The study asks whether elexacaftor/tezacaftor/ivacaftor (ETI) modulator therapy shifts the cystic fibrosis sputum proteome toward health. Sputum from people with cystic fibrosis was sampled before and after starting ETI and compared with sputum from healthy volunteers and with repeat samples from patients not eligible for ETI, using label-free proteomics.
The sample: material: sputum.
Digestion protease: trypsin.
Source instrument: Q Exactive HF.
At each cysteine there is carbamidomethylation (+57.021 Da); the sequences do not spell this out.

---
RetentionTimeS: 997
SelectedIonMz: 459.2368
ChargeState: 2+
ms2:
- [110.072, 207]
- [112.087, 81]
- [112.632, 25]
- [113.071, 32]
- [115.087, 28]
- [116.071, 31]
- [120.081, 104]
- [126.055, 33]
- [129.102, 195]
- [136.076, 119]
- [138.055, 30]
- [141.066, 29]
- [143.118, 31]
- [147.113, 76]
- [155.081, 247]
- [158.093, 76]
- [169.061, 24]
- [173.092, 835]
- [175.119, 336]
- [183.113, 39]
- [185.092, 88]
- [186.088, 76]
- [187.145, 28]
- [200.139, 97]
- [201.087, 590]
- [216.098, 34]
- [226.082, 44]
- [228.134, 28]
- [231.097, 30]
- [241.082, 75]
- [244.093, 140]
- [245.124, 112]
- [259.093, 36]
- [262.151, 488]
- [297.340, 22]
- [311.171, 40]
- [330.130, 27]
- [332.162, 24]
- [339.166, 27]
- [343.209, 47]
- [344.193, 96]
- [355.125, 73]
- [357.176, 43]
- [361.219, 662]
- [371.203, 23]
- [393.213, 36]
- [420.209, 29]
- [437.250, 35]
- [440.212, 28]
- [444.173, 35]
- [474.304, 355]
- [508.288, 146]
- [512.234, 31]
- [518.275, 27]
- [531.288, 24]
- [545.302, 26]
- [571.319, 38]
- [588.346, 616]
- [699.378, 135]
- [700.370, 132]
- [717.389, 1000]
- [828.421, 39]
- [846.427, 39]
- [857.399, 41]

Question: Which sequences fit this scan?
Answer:
1) AEENIVSR: 99%

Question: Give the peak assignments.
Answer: 175.12 [y_1], 262.15 [y_2], 361.22 [y_3], 474.30 [y_4], 588.35 [y_5], 717.39 [y_6], 846.43 [y_7], 201.09 [b_2], 330.13 [b_3], 444.17 [b_4], 158.09 [y_1-NH3], 245.12 [y_2-NH3], 343.21 [y_3-H2O], 344.19 [y_3-NH3], 571.32 [y_5-NH3], 699.38 [y_6-H2O], 828.42 [y_7-H2O], 173.09 [a_2], 200.14 [NI-CO internal], 216.10 [EN-CO internal], 226.08 [EN-H2O internal], 228.13 [NI internal], 231.10 [EE-CO internal], 241.08 [EE-H2O internal], 244.09 [EN internal], 259.09 [EE internal], 339.17 [ENI-H2O internal], 357.18 [ENI internal], 112.09 [imm R-NH3]

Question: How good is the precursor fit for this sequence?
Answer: From the calculated m/z, 459.2380, an error of -2.6 ppm follows.

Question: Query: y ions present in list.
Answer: y1, y2, y3, y4, y5, y6 and y7.

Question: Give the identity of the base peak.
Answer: The peak at m/z 717.389 comes from y_6, that is, the last 6 residues (ENIVSR), charge 1+.